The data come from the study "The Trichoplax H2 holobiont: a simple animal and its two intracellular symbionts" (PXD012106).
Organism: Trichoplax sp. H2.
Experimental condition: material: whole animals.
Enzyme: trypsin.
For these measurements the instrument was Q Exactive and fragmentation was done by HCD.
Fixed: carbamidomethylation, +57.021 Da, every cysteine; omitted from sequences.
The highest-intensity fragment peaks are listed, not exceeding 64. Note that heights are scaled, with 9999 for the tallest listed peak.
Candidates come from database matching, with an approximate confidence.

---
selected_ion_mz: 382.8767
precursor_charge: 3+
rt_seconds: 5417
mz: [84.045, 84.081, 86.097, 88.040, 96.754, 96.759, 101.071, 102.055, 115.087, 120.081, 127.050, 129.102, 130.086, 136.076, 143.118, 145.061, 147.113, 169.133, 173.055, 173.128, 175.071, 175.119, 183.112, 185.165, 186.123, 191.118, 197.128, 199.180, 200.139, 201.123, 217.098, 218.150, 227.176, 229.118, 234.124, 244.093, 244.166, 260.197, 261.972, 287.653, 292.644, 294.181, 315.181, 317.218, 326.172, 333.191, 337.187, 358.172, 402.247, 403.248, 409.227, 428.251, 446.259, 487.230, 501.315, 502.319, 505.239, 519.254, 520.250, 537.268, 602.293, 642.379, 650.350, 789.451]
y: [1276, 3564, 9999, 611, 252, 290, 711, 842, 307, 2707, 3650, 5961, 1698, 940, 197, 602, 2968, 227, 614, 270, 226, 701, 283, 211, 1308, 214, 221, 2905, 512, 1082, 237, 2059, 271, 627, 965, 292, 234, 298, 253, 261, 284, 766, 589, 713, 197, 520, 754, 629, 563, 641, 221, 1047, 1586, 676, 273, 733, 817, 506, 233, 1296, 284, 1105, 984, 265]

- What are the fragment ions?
  129.10 -> y1-H2O+, 84.08 -> imm(K-NH3), 147.11 -> y1+, 120.08 -> imm(F), 218.15 -> y2+, 130.09 -> y1-NH3+, 446.26 -> y4+, 84.05 -> imm(E-H2O), 642.38 -> y6+, 201.12 -> y2-NH3+, 428.25 -> y4-H2O+, 102.06 -> imm(E), 505.24 -> b5+, 317.22 -> y3+, 487.23 -> b5-H2O+, 358.17 -> b4+, 173.06 -> b2+, 88.04 -> imm(D), 145.06 -> a2+, 333.19 -> int. GKF, 200.14 -> y2-H2O+, 292.64 -> b6-H2O++, 602.29 -> b6+, 789.45 -> y7+, 326.17 -> int. PVE

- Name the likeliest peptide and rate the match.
    GDGKFPVEVAK, 99%

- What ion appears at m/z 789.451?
  Ion: y7+. m/z: 789.451. Corresponds to the last 7 residues (FPVEVAK), charge 1+.

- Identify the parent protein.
  Aminotransferase class I/classII large domain-containing protein (TRIADDRAFT_53439, B3RP84, Trichoplax adhaerens), residues 60 to 70.